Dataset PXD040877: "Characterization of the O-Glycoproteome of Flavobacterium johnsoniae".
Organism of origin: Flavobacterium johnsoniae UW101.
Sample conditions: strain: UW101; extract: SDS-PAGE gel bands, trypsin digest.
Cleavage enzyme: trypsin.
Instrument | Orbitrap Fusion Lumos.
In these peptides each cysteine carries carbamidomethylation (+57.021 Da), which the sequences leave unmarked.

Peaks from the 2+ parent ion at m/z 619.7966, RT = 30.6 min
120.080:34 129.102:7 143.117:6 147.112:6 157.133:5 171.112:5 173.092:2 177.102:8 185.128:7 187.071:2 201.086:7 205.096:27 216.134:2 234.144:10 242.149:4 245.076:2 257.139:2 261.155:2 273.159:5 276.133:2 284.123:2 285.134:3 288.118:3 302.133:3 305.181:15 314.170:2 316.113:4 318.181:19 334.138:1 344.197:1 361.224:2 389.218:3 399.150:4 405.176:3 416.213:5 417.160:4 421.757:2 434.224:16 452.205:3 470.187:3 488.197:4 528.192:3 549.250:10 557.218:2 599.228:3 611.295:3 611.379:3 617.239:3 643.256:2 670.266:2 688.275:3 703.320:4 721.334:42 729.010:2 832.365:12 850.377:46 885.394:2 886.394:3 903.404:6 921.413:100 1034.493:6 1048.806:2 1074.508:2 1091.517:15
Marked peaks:
147.112: y1
234.144: y2
305.181: y3
434.224: y4
549.250: y5
721.334: y7
850.377: y8
921.413: y9
1034.493: y10
1091.517: y11
205.096: b2
318.181: b3
389.218: b4
129.102: y1-H2O
216.134: y2-H2O
416.213: y4-H2O
302.133: y6-NH3^2+
703.320: y7-H2O
832.365: y8-H2O
903.404: y9-H2O
452.205: y9-H2O^2+
177.102: a2
361.224: a4
143.117: internal GI-CO
157.133: internal IA-CO
171.112: internal GI
173.092: internal TA
185.128: internal IA
187.071: internal AD
201.086: internal AE
242.149: internal GIA
245.076: internal DE
288.118: internal TAD
314.170: internal IAE
316.113: internal ADE
417.160: internal ETAD
120.080: imm. F
Peptide candidates:
#1 FGIAETADEASK: 0.99
Mods: none; Elemental formula: C53H83N13O21; Error: -3.2 ppm; Explained intensity: 87%; Backbone bonds with an ion: 10 of 11; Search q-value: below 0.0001; From protein: Carbamoyl-phosphate synthase, large subunit (carB, A5FNT7); Residues: 701-712; Organism: Flavobacterium johnsoniae; Precursor neutral mass: 1237.579 Da; Order taken from the database: T6-A7